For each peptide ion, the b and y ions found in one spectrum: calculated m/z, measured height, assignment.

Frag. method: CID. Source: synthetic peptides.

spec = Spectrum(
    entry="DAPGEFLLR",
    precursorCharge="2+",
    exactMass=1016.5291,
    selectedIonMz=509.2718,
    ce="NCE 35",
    peaks={
    187.071: (1, "b2"),
    284.124: (1, "b3"),
    288.203: (2, "y2"),
    401.287: (1, "y3"),
    416.240: (100, "y7++"),
    451.758: (2, "y8++"),
    470.188: (2, "b5"),
    548.355: (5, "y4"),
    730.341: (2, "b7"),
    734.420: (4, "y6"),
    831.472: (9, "y7"),
    843.425: (1, "b8")
}
)

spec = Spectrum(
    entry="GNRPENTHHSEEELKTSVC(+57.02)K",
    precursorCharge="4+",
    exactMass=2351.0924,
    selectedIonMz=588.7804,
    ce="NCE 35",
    peaks={
    307.143: (14, "y2"),
    328.173: (4, "b3"),
    348.497: (1, "b9+++"),
    361.697: (5, "y6++"),
    406.212: (6, "y3"),
    418.239: (44, "y7++"),
    420.522: (2, "b11+++"),
    425.226: (1, "b4"),
    453.712: (12, "b8++"),
    463.536: (2, "b12+++"),
    482.760: (22, "y8++"),
    493.244: (15, "y4"),
    506.550: (9, "b13+++"),
    522.242: (28, "b9++"),
    528.588: (13, "y13+++"),
    544.245: (7, "b14+++"),
    547.282: (12, "y9++"),
    554.268: (8, "b5"),
    562.270: (8, "y14+++"),
    565.758: (4, "b10++"),
    594.292: (22, "y5"),
    600.284: (8, "y15+++"),
    611.803: (6, "y10++"),
    620.626: (6, "b16+++"),
    630.279: (14, "b11++"),
    643.299: (2, "y16+++"),
    649.637: (3, "b17+++"),
    655.319: (23, "y11++"),
    668.311: (4, "b6"),
    675.650: (7, "y17+++"),
    682.659: (8, "b18+++"),
    694.801: (24, "b12++"),
    722.387: (12, "y6"),
    723.848: (40, "y12++"),
    727.683: (4, "y18+++"),
    736.003: (12, "b19+++"),
    759.322: (100, "b13++"),
    765.698: (3, "y19+++"),
    769.359: (6, "b7"),
    792.378: (2, "y13++"),
    815.864: (46, "b14++"),
    835.471: (3, "y7"),
    879.911: (9, "b15++"),
    906.418: (15, "b8"),
    930.435: (1, "b16++"),
    964.513: (2, "y8"),
    1043.477: (3, "b9")
}
)

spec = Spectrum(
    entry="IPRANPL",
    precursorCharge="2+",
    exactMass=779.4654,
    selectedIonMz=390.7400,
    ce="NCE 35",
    peaks={
    132.102: (1, "y1"),
    211.144: (3, "b2"),
    229.155: (81, "y2"),
    276.666: (5, "b5++"),
    325.193: (50, "b6++"),
    334.198: (33, "y6++"),
    343.198: (2, "y3"),
    438.282: (3, "b4"),
    552.325: (100, "b5"),
    570.336: (8, "y5"),
    649.378: (6, "b6"),
    667.389: (36, "y6")
}
)